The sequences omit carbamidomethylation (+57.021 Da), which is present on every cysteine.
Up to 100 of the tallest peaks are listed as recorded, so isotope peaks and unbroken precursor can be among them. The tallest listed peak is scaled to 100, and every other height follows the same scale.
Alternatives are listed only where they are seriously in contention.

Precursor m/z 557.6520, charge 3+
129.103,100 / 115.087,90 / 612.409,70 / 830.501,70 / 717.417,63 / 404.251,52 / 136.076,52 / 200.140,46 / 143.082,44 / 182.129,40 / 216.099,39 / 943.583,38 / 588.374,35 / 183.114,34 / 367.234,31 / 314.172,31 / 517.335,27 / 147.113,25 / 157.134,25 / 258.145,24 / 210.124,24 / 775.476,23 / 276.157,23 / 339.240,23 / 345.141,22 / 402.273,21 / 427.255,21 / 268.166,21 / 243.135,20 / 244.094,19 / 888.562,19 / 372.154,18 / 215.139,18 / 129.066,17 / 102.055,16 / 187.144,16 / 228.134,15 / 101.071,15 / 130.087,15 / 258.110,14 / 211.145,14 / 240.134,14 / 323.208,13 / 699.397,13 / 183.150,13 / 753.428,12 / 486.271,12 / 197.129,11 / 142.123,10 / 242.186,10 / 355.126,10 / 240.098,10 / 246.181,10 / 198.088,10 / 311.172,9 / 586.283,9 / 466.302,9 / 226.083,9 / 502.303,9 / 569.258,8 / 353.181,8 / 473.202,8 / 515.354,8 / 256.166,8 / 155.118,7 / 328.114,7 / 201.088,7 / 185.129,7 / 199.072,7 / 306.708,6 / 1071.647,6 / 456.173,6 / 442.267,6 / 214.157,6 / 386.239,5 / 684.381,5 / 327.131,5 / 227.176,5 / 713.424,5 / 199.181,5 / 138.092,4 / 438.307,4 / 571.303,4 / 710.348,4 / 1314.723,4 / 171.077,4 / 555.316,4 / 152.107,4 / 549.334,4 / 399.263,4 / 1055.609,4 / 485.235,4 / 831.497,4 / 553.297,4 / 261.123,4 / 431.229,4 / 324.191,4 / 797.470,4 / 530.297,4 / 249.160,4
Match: AALTNEQIIEAIKEK - firm, 99%
Modifications: none | Chemical formula: C73H127N19O25 | Precursor mass error: +5.5 ppm | Bond coverage: 12 of 14
Interpreted peaks:
- y1, 147.113
- y2, 276.157
- y3, 404.251
- y4, 517.335
- y5, 588.374
- y6, 717.417
- y7, 830.501
- y8, 943.583
- y9, 1071.647
- y11, 1314.723
- b2, 143.082
- b3, 256.166
- y1-H2O, 129.103
- y1-NH3, 130.087
- y2-H2O, 258.145
- y3-H2O, 386.239
- b7-H2O, 710.348
- a2, 115.087
- int(IEA), 314.172
- int(TNE-H2O), 327.131
- int(TNE), 345.141
- int(NEQ), 372.154
- int(IIEA), 427.255
- int(EAIK), 442.267
- int(TNEQ), 473.202
- int(NEQI), 485.235
- Imm-Q, 101.071
- Imm-E, 102.055
- y7 isotope, 831.497
Likely co-fragmented peptide: QVIYPIGVVK [z=2] - b2 228.134, y2 246.181, y4 402.273, y5 515.354, y6 612.409, y7 775.476, y8 888.562

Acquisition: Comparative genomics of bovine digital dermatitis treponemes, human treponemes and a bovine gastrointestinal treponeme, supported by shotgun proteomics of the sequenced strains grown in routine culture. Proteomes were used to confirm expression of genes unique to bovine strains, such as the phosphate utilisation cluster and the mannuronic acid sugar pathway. Sample conditions: material: cell pellet. The digestion used trypsin. What were the spectra measured on? Q Exactive.